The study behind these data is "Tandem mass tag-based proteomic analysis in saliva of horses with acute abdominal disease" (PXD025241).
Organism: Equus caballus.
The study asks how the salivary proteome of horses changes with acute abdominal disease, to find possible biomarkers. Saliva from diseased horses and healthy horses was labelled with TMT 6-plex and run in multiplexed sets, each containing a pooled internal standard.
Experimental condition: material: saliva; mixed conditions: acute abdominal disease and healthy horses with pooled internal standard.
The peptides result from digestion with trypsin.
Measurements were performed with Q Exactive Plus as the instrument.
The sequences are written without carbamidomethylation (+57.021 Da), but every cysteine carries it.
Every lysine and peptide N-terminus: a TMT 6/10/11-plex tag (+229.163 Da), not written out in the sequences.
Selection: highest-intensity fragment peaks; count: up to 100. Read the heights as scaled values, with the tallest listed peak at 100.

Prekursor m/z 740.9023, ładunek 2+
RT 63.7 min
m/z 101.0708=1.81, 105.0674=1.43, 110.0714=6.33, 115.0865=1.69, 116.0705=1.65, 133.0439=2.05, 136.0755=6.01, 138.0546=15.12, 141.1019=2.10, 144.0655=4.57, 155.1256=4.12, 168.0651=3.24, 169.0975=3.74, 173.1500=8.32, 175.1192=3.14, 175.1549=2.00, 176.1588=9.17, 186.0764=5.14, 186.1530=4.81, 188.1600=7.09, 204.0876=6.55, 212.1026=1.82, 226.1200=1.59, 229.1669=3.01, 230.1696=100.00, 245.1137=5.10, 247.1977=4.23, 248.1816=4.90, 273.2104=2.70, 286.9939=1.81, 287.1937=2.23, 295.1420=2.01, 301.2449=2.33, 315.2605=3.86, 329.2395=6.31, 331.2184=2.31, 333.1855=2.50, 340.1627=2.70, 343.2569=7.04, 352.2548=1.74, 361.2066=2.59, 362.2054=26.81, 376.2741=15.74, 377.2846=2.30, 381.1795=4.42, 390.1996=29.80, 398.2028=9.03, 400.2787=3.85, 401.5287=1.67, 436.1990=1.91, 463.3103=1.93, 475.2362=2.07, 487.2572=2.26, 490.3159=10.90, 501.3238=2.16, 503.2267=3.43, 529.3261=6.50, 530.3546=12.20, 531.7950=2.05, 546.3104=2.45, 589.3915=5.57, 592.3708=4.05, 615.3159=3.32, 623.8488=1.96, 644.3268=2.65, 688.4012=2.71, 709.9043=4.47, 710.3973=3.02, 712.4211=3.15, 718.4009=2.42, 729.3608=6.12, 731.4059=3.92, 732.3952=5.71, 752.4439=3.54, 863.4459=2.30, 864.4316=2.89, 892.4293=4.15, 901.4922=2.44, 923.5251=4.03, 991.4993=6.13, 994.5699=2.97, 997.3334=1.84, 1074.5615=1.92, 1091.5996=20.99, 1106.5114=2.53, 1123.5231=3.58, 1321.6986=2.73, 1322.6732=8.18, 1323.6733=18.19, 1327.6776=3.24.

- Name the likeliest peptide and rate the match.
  {"CPAGNYVNK": "99%"}

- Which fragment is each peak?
  m/z 376.27: y1
m/z 490.32: y2
m/z 589.39: y3
m/z 752.44: y4
m/z 923.53: y6
m/z 994.57: y7
m/z 1091.60: y8
m/z 546.31: y8++
m/z 390.20: b1
m/z 487.26: b2
m/z 615.32: b4
m/z 729.36: b5
m/z 892.43: b6
m/z 991.50: b7
m/z 1074.56: y8-NH3
m/z 362.21: a1
m/z 864.43: a6
m/z 732.40: parent-NH3++
m/z 226.12: internal PAG
m/z 340.16: internal PAGN
m/z 503.23: internal PAGNY
m/z 133.04: immonium C(cam)
m/z 136.08: immonium Y
m/z 230.17: intact tag

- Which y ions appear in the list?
  y1, y2, y3, y4, y6, y7 and y8.

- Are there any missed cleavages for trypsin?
  No missed cleavages.

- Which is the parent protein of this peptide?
  Cysteine-rich secretory protein 3 (CRISP3, O19010), residues 172 to 180 (not unique: other genes encoding it, 1).

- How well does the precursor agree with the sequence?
  Expected m/z 740.9028; deviation -0.6 ppm.